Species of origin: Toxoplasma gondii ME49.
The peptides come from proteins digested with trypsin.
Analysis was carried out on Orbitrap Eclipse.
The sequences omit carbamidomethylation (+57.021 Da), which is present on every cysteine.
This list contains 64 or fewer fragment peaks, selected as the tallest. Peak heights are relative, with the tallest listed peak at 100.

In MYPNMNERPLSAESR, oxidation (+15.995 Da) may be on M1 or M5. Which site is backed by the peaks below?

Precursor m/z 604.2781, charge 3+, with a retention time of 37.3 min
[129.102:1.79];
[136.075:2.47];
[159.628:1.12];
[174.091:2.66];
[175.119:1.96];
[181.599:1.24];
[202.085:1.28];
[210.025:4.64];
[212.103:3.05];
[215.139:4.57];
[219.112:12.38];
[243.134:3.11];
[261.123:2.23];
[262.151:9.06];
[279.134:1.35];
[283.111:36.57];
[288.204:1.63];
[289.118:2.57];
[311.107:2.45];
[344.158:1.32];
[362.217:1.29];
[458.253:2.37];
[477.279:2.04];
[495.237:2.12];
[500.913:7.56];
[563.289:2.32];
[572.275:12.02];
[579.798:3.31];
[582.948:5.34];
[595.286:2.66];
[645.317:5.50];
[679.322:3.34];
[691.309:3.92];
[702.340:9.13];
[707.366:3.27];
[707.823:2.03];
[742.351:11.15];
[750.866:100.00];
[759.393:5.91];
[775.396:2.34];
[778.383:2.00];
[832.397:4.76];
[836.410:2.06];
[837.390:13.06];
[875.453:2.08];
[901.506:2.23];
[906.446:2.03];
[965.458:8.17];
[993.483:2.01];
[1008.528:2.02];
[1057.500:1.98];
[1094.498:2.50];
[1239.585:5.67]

Assigned site M1: M[+15.9949]YPNMNERPLSAESR. Judged by y12^2 at 702.340, y13^2 at 750.866 and y14^2 at 832.397, the fit is to M1 and not to M5.

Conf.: 99%
Matched peaks: {"750.866": "y13^2", "283.111": "a2", "742.351": "y13-NH3^2", "702.340": "y12^2", "262.151": "y2", "500.913": "y13^3", "759.393": "y7", "645.317": "y11^2", "582.948": "p-CH4SO^3", "832.397": "y14^2", "579.798": "y10^2", "212.103": "int. PN", "136.075": "immonium Y", "311.107": "b2", "458.253": "y8^2", "261.123": "int. YP", "175.119": "y1", "344.158": "b3-CH4SO"}